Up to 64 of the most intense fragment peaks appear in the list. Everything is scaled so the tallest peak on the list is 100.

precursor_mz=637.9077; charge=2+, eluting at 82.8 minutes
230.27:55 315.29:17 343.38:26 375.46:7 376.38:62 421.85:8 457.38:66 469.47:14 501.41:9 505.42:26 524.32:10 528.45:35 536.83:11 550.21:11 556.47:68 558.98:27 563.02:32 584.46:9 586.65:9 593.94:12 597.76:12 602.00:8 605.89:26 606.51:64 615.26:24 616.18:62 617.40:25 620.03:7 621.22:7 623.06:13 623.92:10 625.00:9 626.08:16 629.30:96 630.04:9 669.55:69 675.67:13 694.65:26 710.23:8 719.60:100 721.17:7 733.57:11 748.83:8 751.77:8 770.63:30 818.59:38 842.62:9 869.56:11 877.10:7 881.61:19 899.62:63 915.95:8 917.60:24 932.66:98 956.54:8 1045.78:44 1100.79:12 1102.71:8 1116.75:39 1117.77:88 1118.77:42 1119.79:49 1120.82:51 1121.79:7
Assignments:
- 376.38: y1
- 505.42: y2
- 606.51: y3
- 719.60: y4
- 818.59: y5
- 932.66: y6
- 343.38: b1
- 457.38: b2
- 556.47: b3
- 669.55: b4
- 770.63: b5
- 899.62: b6
- 881.61: b6-H2O
- 315.29: a1
- 528.45: a3
- 629.30: precursor-H2O^2
Possible sequences:
1) (tmt)-LNVLTEK(tmt): probable, 90%
2) (tmt)-INVLTEK(tmt): outside chance, 5%
Mods: a TMT 6/10/11-plex tag on the N-terminus and a TMT 6/10/11-plex tag on K7
Chemical formula: C52[13C]8H105N11[15N]2O16
Share of listed intensity explained: 48%
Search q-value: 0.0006
Observed mass: 1273.801 Da
Order not fixed by the main ion series: none

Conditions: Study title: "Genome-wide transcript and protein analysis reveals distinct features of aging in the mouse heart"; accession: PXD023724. Organism of origin: Mus musculus. The sample: strain: Diversity Outbred; material: heart; mixed in run: 10 mice of ages 6, 12 and 18 months, both sexes. Protease for the digest: trypsin. Run on Orbitrap Fusion, fragmented with CID. The fragment scans are low resolution (about ±0.5 m/z).